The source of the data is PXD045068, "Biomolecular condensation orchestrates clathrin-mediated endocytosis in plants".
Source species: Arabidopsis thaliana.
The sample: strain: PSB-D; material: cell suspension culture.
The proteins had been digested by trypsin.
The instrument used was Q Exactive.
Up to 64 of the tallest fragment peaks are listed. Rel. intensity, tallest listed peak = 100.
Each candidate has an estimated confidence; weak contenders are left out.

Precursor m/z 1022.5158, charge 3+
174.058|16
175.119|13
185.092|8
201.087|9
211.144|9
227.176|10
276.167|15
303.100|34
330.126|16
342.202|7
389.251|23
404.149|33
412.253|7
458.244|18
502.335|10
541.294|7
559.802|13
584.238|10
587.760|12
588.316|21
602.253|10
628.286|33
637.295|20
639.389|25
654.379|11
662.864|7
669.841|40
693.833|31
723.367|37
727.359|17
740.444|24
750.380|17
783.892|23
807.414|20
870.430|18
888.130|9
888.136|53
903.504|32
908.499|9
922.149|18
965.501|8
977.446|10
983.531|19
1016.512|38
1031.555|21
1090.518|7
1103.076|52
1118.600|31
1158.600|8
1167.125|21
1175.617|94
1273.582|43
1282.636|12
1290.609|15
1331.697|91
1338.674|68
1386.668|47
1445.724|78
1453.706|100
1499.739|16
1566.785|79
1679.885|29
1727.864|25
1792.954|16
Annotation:
| m/z | ion |
|---|---|
| 175.119 | y1 +R |
| 276.167 | y2 +T |
| 389.251 | y3 +I |
| 502.335 | y4 +L |
| 639.389 | y5 +H |
| 740.444 | y6 +T |
| 903.504 | y7 +Y |
| 1031.555 | y8 +Q |
| 1118.600 | y9 +S |
| 559.802 | y9²⁺ |
| 1175.617 | y10 +G |
| 588.316 | y10²⁺ |
| 1338.674 | y11 +Y |
| 669.841 | y11²⁺ |
| 1453.706 | y12 +D |
| 727.359 | y12²⁺ |
| 1566.785 | y13 +L |
| 783.892 | y13²⁺ |
| 1679.885 | y14 +I |
| 1792.954 | y15 +L |
| 1103.076 | y19²⁺ |
| 1167.125 | y20²⁺ +K |
| 1331.697 | y23²⁺ +PTM |
| 888.136 | y23³⁺ |
| 174.058 | b1 +[+42.0106]-M |
| 303.100 | b2 +E |
| 404.149 | b3 +T |
| 602.253 | b5 +PT |
| 587.760 | b10²⁺ |
| 1273.582 | b11 +V |
| 637.295 | b11²⁺ |
| 1386.668 | b12 +L |
| 693.833 | b12²⁺ |
| 1499.739 | b13 +I |
| 750.380 | b13²⁺ |
| 1727.864 | b15 +LD |
| 1158.600 | y10-NH3 |
| 584.238 | b5-H2O |
| 628.286 | b11-H2O²⁺ |
| 1016.512 | precursor-H2O³⁺ |
| 227.176 | internal-LI |
| 342.202 | internal-ILD |
| 458.244 | internal-PTMK |
Match: [+42.0106]-METPTMKPDTVLILDYGSQYTHLITR 99%
Chemical formula: C136H217N33O43S2; Monoisotopic mass: 3064.5249 Da; Mass error: +0.2 ppm; Bonds covered: 22 of 25; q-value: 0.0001; Observed mass: 3064.526 Da; Order not fixed by the main ion series: P4-T5, P8-T10